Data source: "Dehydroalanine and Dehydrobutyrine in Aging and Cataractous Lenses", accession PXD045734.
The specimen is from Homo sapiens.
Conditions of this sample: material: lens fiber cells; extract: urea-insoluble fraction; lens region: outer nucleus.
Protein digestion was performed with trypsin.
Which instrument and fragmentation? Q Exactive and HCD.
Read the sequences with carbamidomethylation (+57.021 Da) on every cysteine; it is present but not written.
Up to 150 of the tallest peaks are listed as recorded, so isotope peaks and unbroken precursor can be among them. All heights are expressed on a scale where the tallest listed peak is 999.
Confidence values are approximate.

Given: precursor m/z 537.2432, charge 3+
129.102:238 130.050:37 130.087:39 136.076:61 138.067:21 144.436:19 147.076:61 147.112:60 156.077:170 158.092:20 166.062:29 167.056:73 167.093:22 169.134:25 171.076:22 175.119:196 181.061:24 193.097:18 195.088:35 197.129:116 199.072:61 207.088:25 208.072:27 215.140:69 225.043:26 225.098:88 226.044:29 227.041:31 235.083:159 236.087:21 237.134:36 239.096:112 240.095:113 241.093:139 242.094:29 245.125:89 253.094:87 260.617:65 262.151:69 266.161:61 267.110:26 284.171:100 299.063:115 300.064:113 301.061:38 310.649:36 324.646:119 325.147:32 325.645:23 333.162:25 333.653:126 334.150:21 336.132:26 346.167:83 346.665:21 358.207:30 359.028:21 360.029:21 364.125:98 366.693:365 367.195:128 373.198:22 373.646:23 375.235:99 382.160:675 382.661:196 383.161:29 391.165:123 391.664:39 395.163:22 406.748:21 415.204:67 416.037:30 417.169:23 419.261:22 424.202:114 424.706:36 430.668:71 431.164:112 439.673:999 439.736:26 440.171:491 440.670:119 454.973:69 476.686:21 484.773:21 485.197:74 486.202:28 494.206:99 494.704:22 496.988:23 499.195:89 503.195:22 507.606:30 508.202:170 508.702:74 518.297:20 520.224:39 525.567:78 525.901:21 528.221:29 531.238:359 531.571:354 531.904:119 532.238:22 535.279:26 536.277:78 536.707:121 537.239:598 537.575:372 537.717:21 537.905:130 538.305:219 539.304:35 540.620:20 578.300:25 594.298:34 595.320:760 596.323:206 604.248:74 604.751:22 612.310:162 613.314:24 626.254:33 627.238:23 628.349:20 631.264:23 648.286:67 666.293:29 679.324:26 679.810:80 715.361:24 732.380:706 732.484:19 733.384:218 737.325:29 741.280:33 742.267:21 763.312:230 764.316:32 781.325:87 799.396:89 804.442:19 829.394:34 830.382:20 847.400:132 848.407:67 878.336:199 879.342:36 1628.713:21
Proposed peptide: HN(-nh3)ERQDDHGYISR
Estimated confidence: 70%
Competing matches: none of these 30%
Assigned peaks:
- 175.119: y1
- 262.151: y2
- 375.235: y3
- 595.320: y5
- 732.380: y6
- 366.693: y6++
- 847.400: y7
- 424.202: y7++
- 235.083: b2
- 364.125: b3
- 520.224: b4
- 260.617: b4++
- 648.286: b5
- 324.646: b5++
- 763.312: b6
- 382.160: b6++
- 878.336: b7
- 439.673: b7++
- 508.202: b8++
- 158.092: y1-NH3
- 245.125: y2-NH3
- 358.207: y3-NH3
- 829.394: y7-H2O
- 830.382: y7-NH3
- 415.204: y7-H2O++
- 679.810: y11-NH3++
- 503.195: b4-NH3
- 631.264: b5-NH3
- 373.646: b6-NH3++
- 430.668: b7-H2O++
- 431.164: b7-NH3++
- 499.195: b8-H2O++
- 207.088: a2
- 336.132: a3
- 531.238: prec-H2O+++
- 537.239: prec+++
- 167.093: int(HG-CO)
- 195.088: int(HG)
- 225.098: int(DH-CO)
- 253.094: int(DH)
- 136.076: immonium Y
- 236.087: b2 iso1
- 325.147: b5++ iso1
- 325.645: b5++ iso2
- 367.195: y6++ iso1
- 382.661: b6++ iso1
- 383.161: b6++ iso2
- 424.706: y7++ iso1
- 440.171: b7++ iso1
- 440.670: b7++ iso2
- 508.702: b8++ iso1
- 531.571: prec-H2O+++ iso1
- 531.904: prec-H2O+++ iso2
- 532.238: prec-H2O+++ iso3
- 537.575: prec+++ iso1
- 537.905: prec+++ iso2
- 596.323: y5 iso1
- 733.384: y6 iso1
- 764.316: b6 iso1
- 848.407: y7 iso1
- 879.342: b7 iso1